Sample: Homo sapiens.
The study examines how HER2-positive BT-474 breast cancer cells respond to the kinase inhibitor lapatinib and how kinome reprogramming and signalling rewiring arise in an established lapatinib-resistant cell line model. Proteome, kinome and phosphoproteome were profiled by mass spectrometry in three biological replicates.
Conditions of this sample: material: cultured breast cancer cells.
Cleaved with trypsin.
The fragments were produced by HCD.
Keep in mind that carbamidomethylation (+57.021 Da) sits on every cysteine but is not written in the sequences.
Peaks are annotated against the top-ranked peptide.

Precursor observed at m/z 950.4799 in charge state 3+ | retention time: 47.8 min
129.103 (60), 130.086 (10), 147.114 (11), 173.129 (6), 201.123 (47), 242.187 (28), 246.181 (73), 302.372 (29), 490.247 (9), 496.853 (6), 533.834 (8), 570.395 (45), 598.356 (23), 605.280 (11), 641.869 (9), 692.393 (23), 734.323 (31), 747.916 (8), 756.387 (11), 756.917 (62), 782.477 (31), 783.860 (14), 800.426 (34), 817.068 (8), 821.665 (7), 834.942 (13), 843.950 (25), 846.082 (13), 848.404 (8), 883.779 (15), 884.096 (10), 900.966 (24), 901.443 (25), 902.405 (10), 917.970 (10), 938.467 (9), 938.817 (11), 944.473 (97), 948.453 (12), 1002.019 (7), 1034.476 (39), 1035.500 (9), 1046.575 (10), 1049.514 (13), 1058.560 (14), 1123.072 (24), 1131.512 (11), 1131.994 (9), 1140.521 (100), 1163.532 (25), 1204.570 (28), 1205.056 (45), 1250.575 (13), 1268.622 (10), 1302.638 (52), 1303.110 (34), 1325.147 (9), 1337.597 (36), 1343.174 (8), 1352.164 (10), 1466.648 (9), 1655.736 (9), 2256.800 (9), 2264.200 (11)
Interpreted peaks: y_1-H2O+ = 129.103, y_1-NH3+ = 130.086, y_1+ = 147.114, a_2+ = 173.129, b_2+ = 201.123, int(LK) = 242.187, y_2+ = 246.181, y_4+ = 490.247, b_10++ = 533.834, b_5+ = 570.395, b_11++ = 598.356, y_5+ = 605.280, b_12++ = 641.869, b_13++ = 692.393, y_6+ = 734.323, b_14-H2O++ = 747.916, b_14++ = 756.917, b_7+ = 782.477, b_15++ = 800.426, b_16-H2O++ = 834.942, b_16++ = 843.950, y_23+++ = 846.082, y_24+++ = 883.779, b_17++ = 900.966, precursor-H2O+++ = 944.473, y_8+ = 948.453, b_19++ = 1002.019, y_19++ = 1034.476, y_9+ = 1049.514, b_20++ = 1058.560, b_21++ = 1123.072, y_21-H2O++ = 1131.512, y_21-NH3++ = 1131.994, y_21++ = 1140.521, y_10+ = 1163.532, y_22++ = 1204.570, y_11+ = 1250.575, y_23++ = 1268.622, b_24++ = 1302.638, y_24++ = 1325.147, y_12+ = 1337.597, b_25-H2O++ = 1343.174, b_25++ = 1352.164, y_13+ = 1466.648
Putative peptide: SLLKKPDGVKESTESSNTTIEDEDVK
Confidence: confident
Theoretical neutral mass: 2848.4189 Da | Error: -0.4 ppm | Matched intensity: 80% | Cleavages seen: 20 of 25 | Taxon: Homo sapiens | Measured neutral mass: 2848.418 Da | Order not fixed by the main ion series: S1-L2, P6-D7, G8-K10, E23-D24